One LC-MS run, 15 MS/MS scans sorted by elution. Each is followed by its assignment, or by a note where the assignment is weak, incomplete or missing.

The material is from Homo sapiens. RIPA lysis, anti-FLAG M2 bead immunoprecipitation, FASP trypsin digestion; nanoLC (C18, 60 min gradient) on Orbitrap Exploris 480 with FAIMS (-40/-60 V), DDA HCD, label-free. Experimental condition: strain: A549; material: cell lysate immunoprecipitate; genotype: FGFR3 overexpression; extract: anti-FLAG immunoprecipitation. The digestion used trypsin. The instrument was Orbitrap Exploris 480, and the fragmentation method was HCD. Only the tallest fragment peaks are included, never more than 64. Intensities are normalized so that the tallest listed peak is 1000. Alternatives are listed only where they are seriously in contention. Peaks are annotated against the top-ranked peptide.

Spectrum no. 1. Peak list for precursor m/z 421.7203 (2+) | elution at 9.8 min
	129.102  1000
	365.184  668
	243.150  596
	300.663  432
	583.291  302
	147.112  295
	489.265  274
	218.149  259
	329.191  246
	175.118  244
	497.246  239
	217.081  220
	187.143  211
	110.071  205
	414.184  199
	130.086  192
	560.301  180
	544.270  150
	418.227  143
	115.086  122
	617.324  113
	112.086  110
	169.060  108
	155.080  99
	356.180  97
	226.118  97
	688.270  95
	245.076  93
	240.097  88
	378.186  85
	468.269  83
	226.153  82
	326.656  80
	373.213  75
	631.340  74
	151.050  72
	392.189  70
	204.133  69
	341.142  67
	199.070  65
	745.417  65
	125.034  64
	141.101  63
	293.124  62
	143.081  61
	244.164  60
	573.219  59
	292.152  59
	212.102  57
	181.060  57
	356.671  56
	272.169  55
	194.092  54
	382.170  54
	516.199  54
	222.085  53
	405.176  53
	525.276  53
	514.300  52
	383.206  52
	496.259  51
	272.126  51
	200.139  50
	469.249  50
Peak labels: y1-H2O at 129.102 | y1-NH3 at 130.086 | y1 at 147.112 | b2 at 155.080 | b3-H2O at 194.092 | y2-H2O at 200.139 | b3 at 212.102 | y2 at 218.149 | y4 at 418.227 | y5 at 489.265 | y6 at 560.301 | y7 at 631.340
Best hit: AT(-18.01)GAAAAEAK
Probability: 85%
Next best: none
Chemical formula: C35H59N11O13 | Monoisotopic mass: 841.4294 Da | Cleavages seen: 7 of 9

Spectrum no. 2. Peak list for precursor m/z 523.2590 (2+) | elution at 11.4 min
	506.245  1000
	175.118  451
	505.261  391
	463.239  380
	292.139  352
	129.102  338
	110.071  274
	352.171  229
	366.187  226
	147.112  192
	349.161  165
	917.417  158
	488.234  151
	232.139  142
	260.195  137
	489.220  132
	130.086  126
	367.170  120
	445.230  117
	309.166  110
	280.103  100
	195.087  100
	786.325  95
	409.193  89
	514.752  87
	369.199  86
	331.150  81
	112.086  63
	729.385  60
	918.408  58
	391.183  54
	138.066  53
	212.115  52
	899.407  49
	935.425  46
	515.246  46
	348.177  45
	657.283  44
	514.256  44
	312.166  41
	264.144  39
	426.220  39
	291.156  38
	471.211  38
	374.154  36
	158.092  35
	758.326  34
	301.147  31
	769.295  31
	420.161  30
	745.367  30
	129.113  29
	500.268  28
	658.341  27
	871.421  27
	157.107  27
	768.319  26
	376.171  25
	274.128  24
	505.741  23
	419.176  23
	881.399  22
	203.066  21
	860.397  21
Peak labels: y1-H2O at 129.102 | y1-NH3 at 130.086 | y1 at 147.112 | y2 at 260.195 | b3 at 301.147 | y4 at 500.268 | prec-H2O++ at 514.256 | prec-NH3++ at 514.752 | b7 at 657.283 | y6 at 658.341 | y7 at 745.367 | a8 at 758.326 | b8-H2O at 768.319 | b8-NH3 at 769.295 | b8 at 786.325 | y8 at 860.397 | b9-H2O at 881.399 | b9 at 899.407 | y9 at 917.417
Best hit: KGDSSAE(-18.01)ELK
Probability: 40%
Next best: KGDSS(-18.01)AEELK, 35%; KGDSSAEE(-18.01)LK, 10%; KGDS(-18.01)SAEELK, 5%

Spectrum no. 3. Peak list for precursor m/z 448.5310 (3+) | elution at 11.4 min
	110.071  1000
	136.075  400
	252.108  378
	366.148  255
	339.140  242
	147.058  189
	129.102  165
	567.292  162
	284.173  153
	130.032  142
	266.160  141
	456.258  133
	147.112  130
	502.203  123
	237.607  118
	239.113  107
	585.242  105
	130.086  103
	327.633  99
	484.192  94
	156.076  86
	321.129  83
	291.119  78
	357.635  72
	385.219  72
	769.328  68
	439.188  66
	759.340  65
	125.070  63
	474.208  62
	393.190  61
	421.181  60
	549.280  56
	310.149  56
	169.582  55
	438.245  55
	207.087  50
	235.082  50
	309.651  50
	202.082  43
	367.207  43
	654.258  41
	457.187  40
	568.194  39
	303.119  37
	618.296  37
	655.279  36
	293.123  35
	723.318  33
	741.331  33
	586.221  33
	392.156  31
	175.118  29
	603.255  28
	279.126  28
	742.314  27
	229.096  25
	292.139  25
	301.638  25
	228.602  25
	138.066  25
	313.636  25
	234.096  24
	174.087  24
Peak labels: imm(H) at 110.071 | y1-H2O at 129.102 | y1-NH3 at 130.086 | imm(Y) at 136.075 | y1 at 147.112 | internal NS-CO at 174.087 | internal NS at 202.082 | b2-H2O at 234.096 | b2-NH3 at 235.082 | internal TH at 239.113 | b2 at 252.108 | y2-H2O at 266.160 | y2 at 284.173 | internal ATH-H2O at 292.139 | b5-H2O++ at 293.123 | internal ATH at 310.149 | b3-H2O at 321.129 | b3 at 339.140 | y3-H2O at 367.207 | y3 at 385.219 | internal E[-18.0106]ATH at 421.181 | y4-H2O at 438.245 | y4 at 456.258 | a4 at 474.208 | b4-H2O at 484.192 | b4 at 502.203 | y5-H2O at 549.280 | y5 at 567.292 | b5-H2O at 585.242 | b5-NH3 at 586.221 | b5 at 603.255 | y6-H2O at 723.318 | y6 at 741.331
Best hit: HNSYTC[+71.0371]E[-18.0106]ATHK
Probability: 25%
Next best: HNSYT[-18.0106]C[+71.0371]EATHK, 10%; HNSYTC[+71.0371]EAT[-18.0106]HK, 5%

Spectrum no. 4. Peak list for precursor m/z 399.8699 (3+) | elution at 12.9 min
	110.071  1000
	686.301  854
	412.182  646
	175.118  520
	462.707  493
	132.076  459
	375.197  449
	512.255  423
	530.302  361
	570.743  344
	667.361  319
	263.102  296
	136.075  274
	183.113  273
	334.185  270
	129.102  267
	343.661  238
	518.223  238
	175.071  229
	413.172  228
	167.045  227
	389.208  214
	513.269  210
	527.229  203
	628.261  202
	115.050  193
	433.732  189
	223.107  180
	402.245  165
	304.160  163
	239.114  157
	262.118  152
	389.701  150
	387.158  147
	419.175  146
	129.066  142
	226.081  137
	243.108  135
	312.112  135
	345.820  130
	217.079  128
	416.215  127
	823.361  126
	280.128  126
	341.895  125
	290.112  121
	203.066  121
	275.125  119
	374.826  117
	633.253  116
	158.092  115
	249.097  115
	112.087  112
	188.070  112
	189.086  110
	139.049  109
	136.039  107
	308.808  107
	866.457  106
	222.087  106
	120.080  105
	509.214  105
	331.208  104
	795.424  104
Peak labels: none made
Best hit: no peptide assigned

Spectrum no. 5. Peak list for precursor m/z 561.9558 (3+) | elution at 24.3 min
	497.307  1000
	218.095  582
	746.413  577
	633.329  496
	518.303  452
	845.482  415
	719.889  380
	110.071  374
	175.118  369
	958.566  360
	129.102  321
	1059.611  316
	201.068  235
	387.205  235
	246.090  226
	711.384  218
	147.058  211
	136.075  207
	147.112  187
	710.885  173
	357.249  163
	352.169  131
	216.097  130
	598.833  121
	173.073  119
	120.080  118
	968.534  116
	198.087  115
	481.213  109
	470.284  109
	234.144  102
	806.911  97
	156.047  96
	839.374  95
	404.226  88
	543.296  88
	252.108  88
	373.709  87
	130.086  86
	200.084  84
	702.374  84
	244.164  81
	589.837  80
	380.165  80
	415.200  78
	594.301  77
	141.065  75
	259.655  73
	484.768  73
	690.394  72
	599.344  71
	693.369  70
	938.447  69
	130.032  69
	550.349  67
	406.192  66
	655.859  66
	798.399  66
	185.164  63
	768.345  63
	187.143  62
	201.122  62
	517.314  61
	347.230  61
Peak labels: imm(H) at 110.071 | y1 at 175.118 | internal SQ-H2O at 198.087 | internal SQ at 216.097 | a2 at 218.095 | b2 at 246.090 | internal NH at 252.108 | y4++ at 259.655 | y6++ at 373.709 | internal GANH at 380.165 | y4 at 518.303 | y10-H2O++ at 589.837 | y10++ at 598.833 | y5 at 633.329 | y11++ at 655.859 | y13-H2O++ at 710.885 | y13-H2O++ 13C at 711.384 | y13++ at 719.889 | y6 at 746.413 | y14-NH3++ at 798.399 | y14++ at 806.911 | b8 at 839.374 | y7 at 845.482 | b9 at 938.447 | y8 at 958.566 | y9 at 1059.611
Best hit: AC[+71.0371]GANHTLVLDSQKR
Probability: 90%
Next best: none

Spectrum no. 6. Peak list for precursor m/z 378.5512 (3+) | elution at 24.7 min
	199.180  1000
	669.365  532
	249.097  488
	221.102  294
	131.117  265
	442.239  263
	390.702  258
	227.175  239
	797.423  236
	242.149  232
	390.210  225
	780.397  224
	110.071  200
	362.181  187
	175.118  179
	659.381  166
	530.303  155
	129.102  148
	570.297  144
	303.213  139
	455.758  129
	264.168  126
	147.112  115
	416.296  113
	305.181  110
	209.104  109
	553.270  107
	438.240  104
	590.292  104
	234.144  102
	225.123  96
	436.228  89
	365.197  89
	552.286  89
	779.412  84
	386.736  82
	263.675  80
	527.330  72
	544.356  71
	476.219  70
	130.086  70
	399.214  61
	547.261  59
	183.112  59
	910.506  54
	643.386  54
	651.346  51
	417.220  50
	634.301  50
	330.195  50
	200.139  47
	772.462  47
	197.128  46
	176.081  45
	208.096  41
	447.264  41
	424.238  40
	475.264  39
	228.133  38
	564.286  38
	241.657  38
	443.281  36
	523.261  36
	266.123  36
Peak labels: imm(H) at 110.071 | y1 at 175.118 | y3-NH3++ at 200.139 | a2 at 221.102 | b2 at 249.097 | y4-NH3++ at 264.168 | y2 at 303.213 | y5++ at 330.195 | b3 at 362.181 | y6++ at 386.736 | y3 at 416.296 | y7++ at 443.281 | b4 at 475.264 | y4-NH3 at 527.330 | y4 at 544.356 | b5 at 590.292 | y5 at 659.381 | y6 at 772.462
Best hit: (-18.01)-EHLLDQLKR
Probability: 70%
Next best: none

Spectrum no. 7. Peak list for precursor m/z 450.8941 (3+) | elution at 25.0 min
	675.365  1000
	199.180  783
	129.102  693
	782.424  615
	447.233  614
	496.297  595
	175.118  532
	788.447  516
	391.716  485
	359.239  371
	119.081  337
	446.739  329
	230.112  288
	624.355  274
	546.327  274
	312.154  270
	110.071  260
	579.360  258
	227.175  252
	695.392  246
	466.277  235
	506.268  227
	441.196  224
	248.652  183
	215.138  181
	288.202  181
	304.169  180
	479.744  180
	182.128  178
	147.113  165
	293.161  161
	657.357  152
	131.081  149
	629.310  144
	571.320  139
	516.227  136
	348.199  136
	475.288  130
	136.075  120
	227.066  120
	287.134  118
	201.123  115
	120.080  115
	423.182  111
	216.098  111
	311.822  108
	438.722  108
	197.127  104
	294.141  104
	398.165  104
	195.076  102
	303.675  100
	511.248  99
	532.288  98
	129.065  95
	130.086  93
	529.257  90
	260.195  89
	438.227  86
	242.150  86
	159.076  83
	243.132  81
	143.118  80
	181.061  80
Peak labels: imm(H) at 110.071 | internal SA-CO at 131.081 | internal SA at 159.076 | y1 at 175.118 | internal IT-H2O at 197.127 | internal IT at 215.138 | internal QS at 216.098 | b2 at 227.066 | internal TQ at 230.112 | y4++ at 248.652 | internal QSA at 287.134 | y2 at 288.202 | y5-NH3++ at 304.169 | a3 at 312.154 | y6++ at 348.199 | y3 at 359.239 | y7++ at 391.716 | b4-H2O at 423.182 | b4 at 441.196 | y8-H2O++ at 446.739 | y8-NH3++ at 447.233 | y4 at 496.297 | y9++ at 506.268 | y5 at 624.355 | y6 at 695.392 | y7 at 782.424
Best hit: ED(-18.01)ITQSAQHALR
Probability: 50%
Next best: E(-18.01)DITQSAQHALR, 35%

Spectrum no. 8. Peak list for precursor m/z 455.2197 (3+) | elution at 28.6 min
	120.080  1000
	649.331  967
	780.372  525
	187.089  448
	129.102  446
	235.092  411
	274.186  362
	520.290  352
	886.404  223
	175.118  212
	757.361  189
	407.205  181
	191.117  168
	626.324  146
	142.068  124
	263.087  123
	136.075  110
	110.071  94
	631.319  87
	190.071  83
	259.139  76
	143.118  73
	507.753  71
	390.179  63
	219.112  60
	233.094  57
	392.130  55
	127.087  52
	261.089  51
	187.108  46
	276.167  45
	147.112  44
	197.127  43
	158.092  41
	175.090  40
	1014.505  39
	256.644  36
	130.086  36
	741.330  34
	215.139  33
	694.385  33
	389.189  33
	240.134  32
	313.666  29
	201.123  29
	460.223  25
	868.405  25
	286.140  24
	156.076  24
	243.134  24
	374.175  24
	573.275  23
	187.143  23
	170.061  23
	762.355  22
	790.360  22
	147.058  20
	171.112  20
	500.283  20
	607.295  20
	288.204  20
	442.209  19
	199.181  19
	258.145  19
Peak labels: imm(F) at 120.080 | y1-NH3 at 158.092 | y1 at 175.118 | a2 at 191.117 | b2 at 219.112 | y2 at 274.186 | y6++ at 313.666 | internal AMKE at 460.223 | y9++ at 507.753 | y10++ at 573.275 | b5 at 607.295 | y6 at 626.324 | y7 at 757.361 | y8-H2O at 868.405 | y8 at 886.404 | y9 at 1014.505
Best hit: FAMKEMGT(-18.01)PDVR
Probability: 50%
Next best: FAMKEMGTPD(-18.01)VR, 35%

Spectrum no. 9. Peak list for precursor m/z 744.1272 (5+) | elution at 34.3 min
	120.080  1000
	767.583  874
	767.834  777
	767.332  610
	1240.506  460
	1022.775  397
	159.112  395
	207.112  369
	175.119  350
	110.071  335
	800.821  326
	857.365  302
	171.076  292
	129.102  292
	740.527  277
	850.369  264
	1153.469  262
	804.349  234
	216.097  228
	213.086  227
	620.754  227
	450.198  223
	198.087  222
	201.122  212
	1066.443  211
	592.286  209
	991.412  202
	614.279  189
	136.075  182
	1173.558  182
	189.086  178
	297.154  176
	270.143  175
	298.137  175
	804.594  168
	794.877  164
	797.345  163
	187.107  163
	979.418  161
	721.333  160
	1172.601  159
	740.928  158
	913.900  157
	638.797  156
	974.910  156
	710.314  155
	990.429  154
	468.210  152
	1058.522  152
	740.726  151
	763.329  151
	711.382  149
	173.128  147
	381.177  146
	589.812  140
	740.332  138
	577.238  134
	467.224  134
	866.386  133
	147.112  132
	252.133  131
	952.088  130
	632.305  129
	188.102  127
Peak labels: imm(H) at 110.071 | imm(F) at 120.080 | internal SV-CO at 159.112 | internal TS-H2O at 171.076 | internal VT-CO at 173.128 | y1 at 175.119 | internal SV at 187.107 | a2 at 188.102 | internal TS at 189.086 | b2-H2O at 198.087 | internal VT at 201.122 | internal PD at 213.086 | b2 at 216.097 | b3-H2O at 297.154 | b3-NH3 at 298.137 | y9++ at 577.238 | y4 at 592.286 | y10++ at 620.754 | b6-H2O at 632.305 | y5 at 721.333 | prec-H2O^5 at 740.332 | prec-NH3^5 at 740.527 | prec-NH3^5 13C at 740.726 | prec-NH3^5 13C2 at 740.928 | y6 at 850.369 | y21+++ at 866.386 | y24+++ at 952.088 | y16++ at 974.910 | y7 at 979.418 | y25+++ at 990.429 | y26+++ at 1022.775 | y8 at 1066.443 | y9 at 1153.469 | y10 at 1240.506
Best hit: QSVTSFPDADAFHHQVHDDDLLSSSEEEC[+71.0371]KDR as its M+1 isotope
Probability: 90%
Next best: none

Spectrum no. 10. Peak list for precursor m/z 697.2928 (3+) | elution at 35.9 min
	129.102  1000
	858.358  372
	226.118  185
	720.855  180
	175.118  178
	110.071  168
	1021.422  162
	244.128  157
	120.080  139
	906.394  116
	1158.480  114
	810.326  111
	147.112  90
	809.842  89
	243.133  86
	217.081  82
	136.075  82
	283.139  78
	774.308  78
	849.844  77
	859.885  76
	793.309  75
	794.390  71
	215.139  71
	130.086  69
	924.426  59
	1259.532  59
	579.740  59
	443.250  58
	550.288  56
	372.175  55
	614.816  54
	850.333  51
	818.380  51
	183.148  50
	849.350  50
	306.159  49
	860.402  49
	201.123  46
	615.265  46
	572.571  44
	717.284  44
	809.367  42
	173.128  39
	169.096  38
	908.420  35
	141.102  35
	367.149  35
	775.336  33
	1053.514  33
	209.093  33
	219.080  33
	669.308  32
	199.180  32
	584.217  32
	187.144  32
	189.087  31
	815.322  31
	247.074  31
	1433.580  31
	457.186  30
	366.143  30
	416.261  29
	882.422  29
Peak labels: imm(H) at 110.071 | imm(Y) at 136.075 | y1 at 175.118 | a2 at 219.080 | b2 at 247.074 | internal PAN at 283.139 | y2 at 306.159 | internal PANC[+71.0371] at 457.186 | y4 at 550.288 | y13+++ at 572.571 | y8++ at 579.740 | y10++ at 717.284 | y11++ at 774.308 | y5 at 793.309 | y12++ at 809.842 | y13-H2O++ at 849.350 | y13-NH3++ at 849.844 | y13++ at 858.358 | y6 at 906.394 | y7 at 1021.422 | y8 at 1158.480 | y9 at 1259.532 | y10 at 1433.580
Best hit: MDKPANC[+71.0371]THDLY[+79.9663]MIMR
Probability: 90%
Next best: none

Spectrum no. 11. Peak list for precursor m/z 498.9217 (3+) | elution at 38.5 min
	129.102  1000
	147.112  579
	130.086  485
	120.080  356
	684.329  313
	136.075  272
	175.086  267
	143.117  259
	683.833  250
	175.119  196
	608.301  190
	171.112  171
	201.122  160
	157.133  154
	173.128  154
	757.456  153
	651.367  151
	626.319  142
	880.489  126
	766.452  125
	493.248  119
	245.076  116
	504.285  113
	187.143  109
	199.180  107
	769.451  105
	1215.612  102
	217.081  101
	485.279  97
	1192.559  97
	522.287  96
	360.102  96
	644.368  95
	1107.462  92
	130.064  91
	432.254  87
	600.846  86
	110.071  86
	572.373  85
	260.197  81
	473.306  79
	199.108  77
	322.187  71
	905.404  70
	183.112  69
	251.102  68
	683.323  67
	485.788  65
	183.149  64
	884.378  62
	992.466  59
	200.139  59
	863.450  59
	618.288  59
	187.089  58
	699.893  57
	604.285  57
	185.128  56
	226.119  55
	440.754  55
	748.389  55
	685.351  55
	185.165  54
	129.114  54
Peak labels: imm(F) at 120.080 | y1-H2O at 129.102 | imm(R) at 129.114 | y1-NH3 at 130.086 | y1 at 147.112 | b3++ at 187.089 | b2-H2O at 226.119 | y2 at 260.197 | internal DED at 360.102 | prec-NH3+++ at 493.248 | y7++ at 504.285 | b9++ at 618.288 | y9++ at 626.319 | y10++ at 683.833 | y10++ 13C at 684.329
Best hit: KDEDLFREW(+15.99)LK
Probability: 70%
Next best: none

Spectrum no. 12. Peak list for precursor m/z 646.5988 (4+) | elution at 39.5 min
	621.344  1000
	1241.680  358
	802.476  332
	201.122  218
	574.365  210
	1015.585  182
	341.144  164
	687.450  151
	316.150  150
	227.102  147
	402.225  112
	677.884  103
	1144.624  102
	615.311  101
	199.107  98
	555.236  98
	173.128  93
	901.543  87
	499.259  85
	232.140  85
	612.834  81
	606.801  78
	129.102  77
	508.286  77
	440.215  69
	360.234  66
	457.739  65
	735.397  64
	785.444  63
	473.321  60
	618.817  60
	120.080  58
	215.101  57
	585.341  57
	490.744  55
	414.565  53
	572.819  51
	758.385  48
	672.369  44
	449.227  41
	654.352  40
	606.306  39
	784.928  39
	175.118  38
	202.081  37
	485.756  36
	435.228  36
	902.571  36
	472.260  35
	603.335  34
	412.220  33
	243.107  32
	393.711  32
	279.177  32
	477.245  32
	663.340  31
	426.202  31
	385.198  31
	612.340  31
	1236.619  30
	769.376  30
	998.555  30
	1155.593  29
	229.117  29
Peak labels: internal LS-CO at 173.128 | y1 at 175.118 | internal PE-CO at 199.107 | internal LS at 201.122 | internal SN at 202.081 | internal VD at 215.101 | internal PE at 227.102 | internal DI at 229.117 | y2 at 232.140 | internal NQ at 243.107 | internal TVD at 316.150 | internal PEN at 341.144 | y3 at 360.234 | b7-NH3++ at 385.198 | b7++ at 393.711 | y11+++ at 414.565 | internal PENV at 440.215 | b8-NH3++ at 449.227 | b8++ at 457.739 | b4 at 472.260 | y4 at 473.321 | b9-H2O++ at 499.259 | internal PENVD at 555.236 | y10++ at 572.819 | y5 at 574.365 | b5 at 585.341 | b11-H2O++ at 606.306 | b11-NH3++ at 606.801 | y11-H2O++ at 612.340 | y11-NH3++ at 612.834 | b11++ at 615.311 | y11++ at 621.344 | b12-NH3++ at 663.340 | b6 at 672.369 | y12++ at 677.884 | y6 at 687.450 | y13++ at 735.397 | y14++ at 784.928 | y7-NH3 at 785.444 | y7 at 802.476 | y8 at 901.543 | y9-NH3 at 998.555 | y9 at 1015.585 | y10 at 1144.624 | y11 at 1241.680
Best hit: M(+15.99)KT(-18.01)ILSNQTVDIPENVDITLKGR
Probability: 80%
Next best: M(+15.99)KTILS(-18.01)NQTVDIPENVDITLKGR, 5%

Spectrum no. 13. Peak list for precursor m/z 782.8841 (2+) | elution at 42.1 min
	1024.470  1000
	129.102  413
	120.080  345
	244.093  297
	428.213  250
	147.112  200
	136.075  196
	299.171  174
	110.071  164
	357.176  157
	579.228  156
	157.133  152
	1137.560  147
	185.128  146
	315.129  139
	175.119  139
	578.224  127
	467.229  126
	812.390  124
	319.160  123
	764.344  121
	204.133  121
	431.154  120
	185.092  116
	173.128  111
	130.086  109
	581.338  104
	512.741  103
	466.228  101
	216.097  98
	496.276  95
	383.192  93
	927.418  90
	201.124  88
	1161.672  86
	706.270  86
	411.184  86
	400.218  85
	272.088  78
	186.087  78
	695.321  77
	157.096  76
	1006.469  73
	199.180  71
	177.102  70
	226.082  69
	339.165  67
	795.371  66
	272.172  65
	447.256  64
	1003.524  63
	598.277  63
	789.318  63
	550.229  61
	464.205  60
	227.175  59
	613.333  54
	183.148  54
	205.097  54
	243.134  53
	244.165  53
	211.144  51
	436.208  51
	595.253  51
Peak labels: imm(F) at 120.080 | y1-H2O at 129.102 | y1-NH3 at 130.086 | y1 at 147.112 | a2 at 157.133 | internal LP-CO at 183.148 | b2 at 185.128 | internal AN at 186.087 | y2-NH3 at 201.124 | internal LP at 211.144 | internal NE-CO at 216.097 | internal NE-H2O at 226.082 | internal EL at 243.134 | internal NE at 244.093 | b3 at 299.171 | internal ANE at 315.129 | internal NEL-H2O at 339.165 | internal NEL at 357.176 | a4 at 400.218 | b4-NH3 at 411.184 | b4 at 428.213 | internal PDW(+31.99) at 431.154 | y4 at 447.256 | y8++ at 512.741 | internal PDW(+31.99)F at 578.224 | internal W(+31.99)FQT at 595.253 | y6-NH3 at 795.371 | y6 at 812.390 | y7 at 927.418 | y8-H2O at 1006.469 | y8 at 1024.470 | y9 at 1137.560
Best hit: LANELPDW(+31.99)FQTAK
Probability: 85%
Next best: none
Chemical formula: C71H105N17O23 | Monoisotopic mass: 1563.7569 Da | Cleavages seen: 8 of 12

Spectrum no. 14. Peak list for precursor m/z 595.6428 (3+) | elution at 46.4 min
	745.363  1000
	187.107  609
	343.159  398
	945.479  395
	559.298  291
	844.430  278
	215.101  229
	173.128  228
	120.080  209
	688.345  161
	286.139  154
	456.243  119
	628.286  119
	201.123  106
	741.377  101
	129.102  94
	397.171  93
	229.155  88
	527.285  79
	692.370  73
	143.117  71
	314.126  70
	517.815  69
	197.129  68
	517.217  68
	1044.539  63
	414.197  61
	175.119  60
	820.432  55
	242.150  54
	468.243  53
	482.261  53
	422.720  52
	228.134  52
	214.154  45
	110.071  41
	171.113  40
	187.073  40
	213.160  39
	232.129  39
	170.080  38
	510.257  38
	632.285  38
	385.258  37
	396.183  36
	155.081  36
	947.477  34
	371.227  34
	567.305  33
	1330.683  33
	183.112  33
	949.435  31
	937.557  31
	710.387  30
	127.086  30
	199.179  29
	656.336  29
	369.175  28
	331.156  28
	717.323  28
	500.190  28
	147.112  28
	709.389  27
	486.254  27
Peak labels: internal IG-CO at 143.117 | internal IG at 171.113 | internal VT-CO at 173.128 | internal VT-H2O at 183.112 | a2 at 187.107 | internal VT at 201.123 | internal IV at 213.160 | internal QI-CO at 214.154 | b2 at 215.101 | internal VQ at 228.134 | y2 at 229.155 | internal QI at 242.150 | internal IGD at 286.139 | internal C[+71.0371]R at 331.156 | b3 at 343.159 | y3 at 385.258 | internal QIGD at 414.197 | y7++ at 422.720 | b4 at 456.243 | internal GEC[+71.0371]R at 517.217 | y4 at 559.298 | b6 at 628.286 | y12-H2O++ at 656.336 | y5 at 688.345 | b7 at 741.377 | y6 at 745.363 | y7 at 844.430 | y8 at 945.479 | y9 at 1044.539
Best hit: DVQIGDIVTVGEC[+71.0371]RPL
Probability: 90%
Next best: none

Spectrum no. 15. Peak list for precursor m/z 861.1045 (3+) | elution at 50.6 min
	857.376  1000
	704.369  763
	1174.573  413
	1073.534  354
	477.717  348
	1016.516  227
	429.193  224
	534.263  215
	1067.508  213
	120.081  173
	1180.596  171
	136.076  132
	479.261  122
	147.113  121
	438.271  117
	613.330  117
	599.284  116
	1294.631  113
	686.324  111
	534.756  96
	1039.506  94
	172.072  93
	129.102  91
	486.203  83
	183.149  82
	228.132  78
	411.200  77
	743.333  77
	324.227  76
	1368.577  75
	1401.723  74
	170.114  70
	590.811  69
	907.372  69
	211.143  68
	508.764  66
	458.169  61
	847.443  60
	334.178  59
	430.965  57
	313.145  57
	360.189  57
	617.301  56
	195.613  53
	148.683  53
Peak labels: imm(F) at 120.081 | y1-H2O at 129.102 | y1 at 147.113 | internal GN at 172.072 | internal PL-CO at 183.149 | internal PL at 211.143 | internal NI at 228.132 | internal PLL at 324.227 | internal PQAN at 411.200 | internal NPLL at 438.271 | y4 at 479.261 | b4 at 486.203 | y9++ at 508.764 | b5 at 599.284 | b6 at 686.324 | y6 at 704.369 | b7 at 743.333 | b8 at 857.376 | y9 at 1016.516 | b10 at 1067.508 | y10 at 1073.534 | y11 at 1174.573 | b11 at 1180.596 | b12 at 1294.631 | y13 at 1401.723
Best hit: M(+15.99)E(-18.01)NILSGNPLLNLTGPSQPQANFK
Probability: 55%
Next best: M(+15.99)ENILS(-18.01)GNPLLNLTGPSQPQANFK, 30%